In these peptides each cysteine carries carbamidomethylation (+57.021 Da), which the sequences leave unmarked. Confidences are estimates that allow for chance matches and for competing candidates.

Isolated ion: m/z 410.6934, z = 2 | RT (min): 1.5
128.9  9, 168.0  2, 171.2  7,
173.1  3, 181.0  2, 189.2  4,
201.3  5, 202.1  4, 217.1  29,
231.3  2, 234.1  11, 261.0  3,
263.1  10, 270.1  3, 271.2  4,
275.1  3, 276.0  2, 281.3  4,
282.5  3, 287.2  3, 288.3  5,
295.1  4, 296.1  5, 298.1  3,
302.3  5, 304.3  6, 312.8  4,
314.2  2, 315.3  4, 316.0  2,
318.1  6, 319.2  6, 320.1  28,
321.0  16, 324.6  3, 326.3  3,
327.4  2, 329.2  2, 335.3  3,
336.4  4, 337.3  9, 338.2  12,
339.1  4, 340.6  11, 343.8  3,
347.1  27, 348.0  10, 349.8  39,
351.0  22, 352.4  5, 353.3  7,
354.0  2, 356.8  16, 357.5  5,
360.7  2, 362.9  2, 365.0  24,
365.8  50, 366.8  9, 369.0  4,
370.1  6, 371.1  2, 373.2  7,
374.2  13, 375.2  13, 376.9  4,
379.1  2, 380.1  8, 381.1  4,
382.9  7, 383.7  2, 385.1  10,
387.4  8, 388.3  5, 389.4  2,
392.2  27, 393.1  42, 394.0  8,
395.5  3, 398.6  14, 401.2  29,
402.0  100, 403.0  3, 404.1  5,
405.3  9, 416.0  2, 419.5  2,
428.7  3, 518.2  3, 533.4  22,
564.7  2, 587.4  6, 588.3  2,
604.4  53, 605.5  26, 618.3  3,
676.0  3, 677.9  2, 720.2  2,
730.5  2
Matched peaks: 234.1 y2 +SK; 405.3 y4 +GN; 533.4 y5 +Q; 604.4 y6 +A; 217.1 b2 +TD; 270.1 b3-H2O; 402.0 prec-H2O++; 605.5 y6 13C
Candidate: TDAQGNSK (secure, 99%)
Mods: none | Chemical formula: C31H53N11O15 | Matched intensity: 26% | Cleavages seen: 4 of 7

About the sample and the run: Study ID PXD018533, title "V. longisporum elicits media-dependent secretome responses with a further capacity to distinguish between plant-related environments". The sample analysed here came from Verticillium longisporum. Sample conditions: strain: Vl43; material: culture supernatant (exoproteome); medium: simulated xylem medium; time: 4 days in test medium after 4 days pre-culture. The proteins underwent trypsin digestion. The instrument was LTQ Orbitrap Velos, and the fragmentation method was CID. Fragment masses are of low resolution, good to about 0.5 m/z.